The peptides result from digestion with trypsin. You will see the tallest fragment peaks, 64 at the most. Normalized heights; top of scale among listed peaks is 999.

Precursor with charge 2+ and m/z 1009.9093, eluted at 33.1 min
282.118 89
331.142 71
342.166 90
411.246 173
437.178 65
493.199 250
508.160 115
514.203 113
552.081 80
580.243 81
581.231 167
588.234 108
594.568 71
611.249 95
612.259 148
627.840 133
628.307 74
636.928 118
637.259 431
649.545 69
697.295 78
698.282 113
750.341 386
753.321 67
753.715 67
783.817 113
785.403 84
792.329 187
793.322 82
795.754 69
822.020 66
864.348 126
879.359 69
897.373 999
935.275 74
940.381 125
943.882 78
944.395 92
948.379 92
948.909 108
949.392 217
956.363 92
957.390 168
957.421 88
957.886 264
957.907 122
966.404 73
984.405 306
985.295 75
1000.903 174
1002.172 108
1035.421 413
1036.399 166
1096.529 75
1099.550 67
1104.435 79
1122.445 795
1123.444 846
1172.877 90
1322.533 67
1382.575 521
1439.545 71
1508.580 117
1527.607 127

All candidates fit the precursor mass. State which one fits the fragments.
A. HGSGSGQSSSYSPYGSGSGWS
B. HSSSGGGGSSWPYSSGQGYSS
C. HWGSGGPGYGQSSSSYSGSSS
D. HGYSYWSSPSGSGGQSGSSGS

A. Ion types: b and y; matched: 14 for A, 1 for B, 1 for C and 1 for D.

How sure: 99%
Fragment ions: 282.118 b3, 331.142 y3-H2O, 493.199 y5, 580.243 y6, 611.249 b7, 637.259 y7, 698.282 b8, 783.817 b17-NH3²⁺, 792.329 b17²⁺, 864.348 b19²⁺, 879.359 y9-H2O, 897.373 y9, 948.379 b20-H2O²⁺, 957.390 b20²⁺, 957.886 b20²⁺+i, 966.404 y10-H2O, 984.405 y10, 1000.903 parent-H2O²⁺, 1035.421 b11, 1104.435 b12-H2O, 1122.445 b12, 1123.444 b12+i, 1382.575 b14, 1508.580 b16-H2O